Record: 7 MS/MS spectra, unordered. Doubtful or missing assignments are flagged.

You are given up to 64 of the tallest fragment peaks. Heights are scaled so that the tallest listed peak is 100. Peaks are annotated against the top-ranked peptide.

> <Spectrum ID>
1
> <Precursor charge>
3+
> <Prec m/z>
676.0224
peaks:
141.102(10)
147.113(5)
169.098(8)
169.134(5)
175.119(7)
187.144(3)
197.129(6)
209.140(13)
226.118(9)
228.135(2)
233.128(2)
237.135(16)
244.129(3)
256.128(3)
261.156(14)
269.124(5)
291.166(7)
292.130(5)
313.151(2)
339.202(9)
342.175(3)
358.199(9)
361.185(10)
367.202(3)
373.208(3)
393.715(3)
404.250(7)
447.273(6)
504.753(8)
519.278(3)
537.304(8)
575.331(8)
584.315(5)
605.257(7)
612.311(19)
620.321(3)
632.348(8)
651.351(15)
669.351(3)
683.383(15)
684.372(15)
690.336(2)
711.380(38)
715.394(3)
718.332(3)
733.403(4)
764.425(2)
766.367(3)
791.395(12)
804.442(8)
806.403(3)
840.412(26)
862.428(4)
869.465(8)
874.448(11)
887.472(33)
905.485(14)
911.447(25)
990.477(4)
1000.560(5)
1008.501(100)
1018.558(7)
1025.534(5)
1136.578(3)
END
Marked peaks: y(1) 147.113, y(3) 291.166, y(4) 404.250, y(5) 519.278, y(6) 620.321, y(8) 840.412, y(9) 911.447, y(10) 1008.501, y(10)^2+ 504.753, b(2) 237.135, b(4) 447.273, b(5) 575.331, b(6) 632.348, b(7) 733.403, b(7)^2+ 367.202, b(8) 804.442, b(9) 905.485, b(10) 1018.558, y(7)-NH3 766.367, y(10)-H2O 990.477, b(7)-H2O 715.394, b(7)-H2O^2+ 358.199, b(8)-H2O^2+ 393.715, b(9)-H2O 887.472, b(10)-H2O 1000.560, a(2) 209.140, internal PA-CO 141.102, internal PA 169.098, internal VP-CO 169.134, internal VP 197.129, internal PAG 226.118, internal AGY 292.130, internal PLQ 339.202, internal PAGYTD 605.257
Candidate: HVPLQGTATIPAGYTDLSGK, probability 99%
Error: -3.8 ppm; Observed mass: 2025.045 Da

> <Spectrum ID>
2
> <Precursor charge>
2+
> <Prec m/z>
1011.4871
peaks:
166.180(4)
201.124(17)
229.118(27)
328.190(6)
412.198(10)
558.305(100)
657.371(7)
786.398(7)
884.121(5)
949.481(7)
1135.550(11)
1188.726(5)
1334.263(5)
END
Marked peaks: y(4) 558.305, y(5) 657.371, y(7) 949.481, y(8) 1135.550, b(2) 229.118, b(3) 328.190, a(2) 201.124, internal PWQ 412.198
Candidate: VEVSGDGGSVWYEVPWQK, probability 90%
Error: +3.3 ppm; Observed mass: 2020.960 Da

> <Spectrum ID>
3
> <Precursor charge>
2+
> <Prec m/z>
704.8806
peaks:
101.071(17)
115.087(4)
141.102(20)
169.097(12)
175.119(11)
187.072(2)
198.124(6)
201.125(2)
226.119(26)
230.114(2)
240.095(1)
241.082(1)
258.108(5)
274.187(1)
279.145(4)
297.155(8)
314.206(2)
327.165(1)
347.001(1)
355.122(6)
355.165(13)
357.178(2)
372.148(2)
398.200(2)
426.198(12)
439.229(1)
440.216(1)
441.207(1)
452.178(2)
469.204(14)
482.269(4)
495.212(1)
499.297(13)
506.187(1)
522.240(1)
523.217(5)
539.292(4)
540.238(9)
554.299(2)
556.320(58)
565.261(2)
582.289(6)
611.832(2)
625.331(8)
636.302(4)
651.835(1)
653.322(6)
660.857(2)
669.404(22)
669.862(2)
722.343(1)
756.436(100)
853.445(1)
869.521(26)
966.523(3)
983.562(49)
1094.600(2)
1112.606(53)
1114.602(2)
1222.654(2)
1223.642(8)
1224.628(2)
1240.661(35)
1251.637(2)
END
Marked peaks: y(1) 175.119, y(2) 274.187, y(4) 499.297, y(5) 556.320, y(6) 669.404, y(7) 756.436, y(8) 869.521, y(9) 983.562, y(10) 1112.606, y(11) 1240.661, b(2) 169.097, b(3) 297.155, b(4) 426.198, b(5) 540.238, b(6) 653.322, b(8) 853.445, y(4)-NH3 482.269, y(5)-NH3 539.292, y(10)-H2O 1094.600, y(11)-H2O 1222.654, y(11)-NH3 1223.642, y(11)-H2O^2+ 611.832, b(3)-H2O 279.145, b(5)-NH3 523.217, b(6)-NH3 636.302, b(7)-H2O 722.343, a(2) 141.102, a(6) 625.331, internal PQ-CO 198.124, internal IS 201.125, internal PQ 226.119, internal QE-CO 230.114, internal QE 258.108, internal ISL 314.206, internal ENI 357.178, internal QEN 372.148, internal PQEN 469.204, internal PQENI 582.289, imm(Q) 101.071
Candidate: APQENISLGPQVR, probability 99%
Error: -0.3 ppm; Observed mass: 1407.747 Da

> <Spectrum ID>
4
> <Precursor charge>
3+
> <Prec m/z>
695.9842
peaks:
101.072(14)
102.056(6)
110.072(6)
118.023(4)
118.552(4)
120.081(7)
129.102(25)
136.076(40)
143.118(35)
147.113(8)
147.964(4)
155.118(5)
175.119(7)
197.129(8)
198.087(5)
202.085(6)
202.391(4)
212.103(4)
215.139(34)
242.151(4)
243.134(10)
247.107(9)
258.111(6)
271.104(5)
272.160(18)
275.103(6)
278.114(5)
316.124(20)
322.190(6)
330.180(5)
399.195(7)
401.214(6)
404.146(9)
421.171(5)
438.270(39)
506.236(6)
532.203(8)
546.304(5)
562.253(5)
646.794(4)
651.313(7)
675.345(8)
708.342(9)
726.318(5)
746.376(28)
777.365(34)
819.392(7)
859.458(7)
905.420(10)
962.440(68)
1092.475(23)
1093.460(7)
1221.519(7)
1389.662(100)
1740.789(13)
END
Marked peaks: none made
Candidate: unknown
Observed mass: 2084.931 Da

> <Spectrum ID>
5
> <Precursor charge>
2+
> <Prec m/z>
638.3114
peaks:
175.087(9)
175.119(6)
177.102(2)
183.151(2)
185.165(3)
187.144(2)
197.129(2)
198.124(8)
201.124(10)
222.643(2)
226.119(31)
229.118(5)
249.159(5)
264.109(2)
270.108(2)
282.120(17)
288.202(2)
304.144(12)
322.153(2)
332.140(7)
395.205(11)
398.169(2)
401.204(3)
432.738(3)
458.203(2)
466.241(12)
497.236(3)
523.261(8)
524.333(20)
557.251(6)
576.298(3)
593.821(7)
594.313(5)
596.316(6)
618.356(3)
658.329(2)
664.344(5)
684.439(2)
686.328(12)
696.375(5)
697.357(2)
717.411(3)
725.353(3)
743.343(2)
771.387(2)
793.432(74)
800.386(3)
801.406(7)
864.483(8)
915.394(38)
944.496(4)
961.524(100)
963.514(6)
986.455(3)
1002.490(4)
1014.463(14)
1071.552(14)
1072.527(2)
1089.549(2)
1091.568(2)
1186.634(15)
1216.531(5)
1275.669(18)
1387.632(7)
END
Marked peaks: none made
Candidate: no peptide assigned
Observed mass: 1274.608 Da

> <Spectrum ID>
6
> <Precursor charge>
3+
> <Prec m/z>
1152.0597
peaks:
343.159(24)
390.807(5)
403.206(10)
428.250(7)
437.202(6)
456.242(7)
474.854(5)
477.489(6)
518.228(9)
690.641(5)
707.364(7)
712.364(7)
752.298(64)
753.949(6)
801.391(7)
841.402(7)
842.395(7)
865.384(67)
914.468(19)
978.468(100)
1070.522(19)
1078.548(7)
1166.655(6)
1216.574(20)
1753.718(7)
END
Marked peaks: none made
Candidate: not identified
Observed mass: 3453.157 Da

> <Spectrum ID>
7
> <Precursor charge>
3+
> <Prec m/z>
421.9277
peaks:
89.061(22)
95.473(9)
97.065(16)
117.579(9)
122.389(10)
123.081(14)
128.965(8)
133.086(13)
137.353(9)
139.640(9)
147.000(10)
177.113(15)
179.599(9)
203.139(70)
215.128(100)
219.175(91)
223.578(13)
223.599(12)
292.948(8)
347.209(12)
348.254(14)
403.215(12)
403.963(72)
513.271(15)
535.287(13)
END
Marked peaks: none made
Candidate: no reliable match
Observed mass: 1262.761 Da

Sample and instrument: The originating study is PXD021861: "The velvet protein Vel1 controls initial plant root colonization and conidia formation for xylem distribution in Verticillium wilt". The sample under study is from Verticillium dahliae JR2. Mycelium grown 72 h in potato dextrose medium; lysate GFP-Trap pull-down, glycine elution, chloroform-methanol precipitation, RapiGest, trypsin digestion, StageTip cleanup; nanoLC on PepMap C18 50 cm column, Q Exactive HF, HCD, label-free quantification. The sample was digested using trypsin. Spectra from Q Exactive HF. Processing: isotope clusters collapsed and converted to charge 1; other peaks left as measured.